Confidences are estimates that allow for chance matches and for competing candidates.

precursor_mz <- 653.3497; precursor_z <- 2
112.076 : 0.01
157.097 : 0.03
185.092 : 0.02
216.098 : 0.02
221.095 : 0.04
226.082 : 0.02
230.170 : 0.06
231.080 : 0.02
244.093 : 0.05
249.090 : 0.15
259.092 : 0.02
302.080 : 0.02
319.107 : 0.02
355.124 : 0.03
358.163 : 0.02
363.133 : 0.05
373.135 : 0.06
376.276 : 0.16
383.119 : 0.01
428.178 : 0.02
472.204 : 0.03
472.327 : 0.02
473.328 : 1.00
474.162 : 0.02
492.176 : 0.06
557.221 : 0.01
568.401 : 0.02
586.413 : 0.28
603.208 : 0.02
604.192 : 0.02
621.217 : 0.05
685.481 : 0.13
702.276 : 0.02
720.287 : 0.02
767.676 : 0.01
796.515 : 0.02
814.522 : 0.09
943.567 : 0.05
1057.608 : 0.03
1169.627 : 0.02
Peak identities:
376.276 y1
473.328 y2
586.413 y3
685.481 y4
814.522 y5
943.567 y6
1057.608 y7
249.090 b2
363.133 b3
492.176 b4
621.217 b5
720.287 b6
568.401 y3-H2O
796.515 y5-H2O
185.092 b2-CH4SO
231.080 b2-H2O
428.178 b4-CH4SO
474.162 b4-H2O
557.221 b5-CH4SO
603.208 b5-H2O
604.192 b5-NH3
702.276 b6-H2O
221.095 a2
216.098 int(TN)
226.082 int(NE-H2O)
244.093 int(NE)
259.092 int(EE)
355.124 int(NEE-H2O)
358.163 int(EEV)
373.135 int(NEE)
472.204 int(NEEV)
230.170 whole tag
ID: M(+15.99)TNEEVLPK(+229.16) 99%
Mods: oxidation on M1 and a TMT 6/10/11-plex tag on K9
Molecular formula: C53[13C]4H97N12[15N]O19S
Calculated mass: 1304.6849 Da
Precursor mass error: -0.0 ppm
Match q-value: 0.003
Source protein: Acyl carrier protein (acpP, A0A0E3CZK3)

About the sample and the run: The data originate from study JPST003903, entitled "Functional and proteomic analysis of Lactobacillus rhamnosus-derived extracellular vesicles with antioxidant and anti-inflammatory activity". The sample material stems from Lacticaseibacillus rhamnosus. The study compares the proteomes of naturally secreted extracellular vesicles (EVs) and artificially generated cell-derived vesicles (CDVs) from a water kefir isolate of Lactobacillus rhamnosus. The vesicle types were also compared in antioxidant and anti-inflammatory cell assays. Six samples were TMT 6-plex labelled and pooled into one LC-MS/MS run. The sample: strain: BS-Pro-8 (KCTC 15876BP); material: bacterial vesicles (extracellular vesicles and cell-derived vesicles, pooled); method: TMT 6-plex, nano-LC C18, Orbitrap Exploris 480; tmt channels: extracellular vesicles and cell-derived vesicles. Proteins were digested with trypsin. Spectra were acquired by HCD fragmentation.